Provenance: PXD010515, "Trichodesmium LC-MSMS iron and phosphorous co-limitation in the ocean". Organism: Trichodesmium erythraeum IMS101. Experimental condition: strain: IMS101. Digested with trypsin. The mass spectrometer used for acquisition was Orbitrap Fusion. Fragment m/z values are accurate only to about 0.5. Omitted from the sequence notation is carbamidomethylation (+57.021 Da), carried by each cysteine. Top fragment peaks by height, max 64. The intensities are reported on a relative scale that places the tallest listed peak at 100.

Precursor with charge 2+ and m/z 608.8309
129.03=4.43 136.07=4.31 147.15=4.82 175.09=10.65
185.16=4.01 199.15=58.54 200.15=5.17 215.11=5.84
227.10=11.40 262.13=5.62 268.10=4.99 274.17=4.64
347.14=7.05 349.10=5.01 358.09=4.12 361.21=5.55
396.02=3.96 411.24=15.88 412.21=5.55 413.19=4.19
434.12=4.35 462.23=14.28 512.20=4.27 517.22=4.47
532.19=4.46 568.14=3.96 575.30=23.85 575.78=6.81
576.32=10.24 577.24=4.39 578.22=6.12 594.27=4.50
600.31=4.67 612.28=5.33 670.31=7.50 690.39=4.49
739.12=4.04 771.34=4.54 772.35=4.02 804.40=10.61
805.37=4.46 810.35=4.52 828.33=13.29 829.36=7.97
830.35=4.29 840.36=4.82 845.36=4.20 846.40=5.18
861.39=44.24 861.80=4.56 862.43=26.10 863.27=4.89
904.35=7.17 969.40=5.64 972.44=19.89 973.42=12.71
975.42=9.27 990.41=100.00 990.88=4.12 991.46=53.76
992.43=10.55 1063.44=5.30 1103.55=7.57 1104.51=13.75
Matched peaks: 175.09 y1; 199.15 a2; 227.10 b2; 262.13 y2; 361.21 y3; 413.19 b4; 462.23 y4; 575.30 y5; 690.39 y6; 804.40 y7; 805.37 y7 isotope; 828.33 a8; 861.39 y8; 972.44 y9-H2O; 990.41 y9; 1103.55 y10
Candidates:
1. IIEGNDLTVSR - firm, 99%
Mods: none
Intensity explained: 49%
Backbone bonds with an ion: 10 of 10
Protein: DUF4168 domain-containing protein (Tery_0198, Q119Y7)
Precursor neutral mass: 1215.647 Da
Stretches of unproven order: none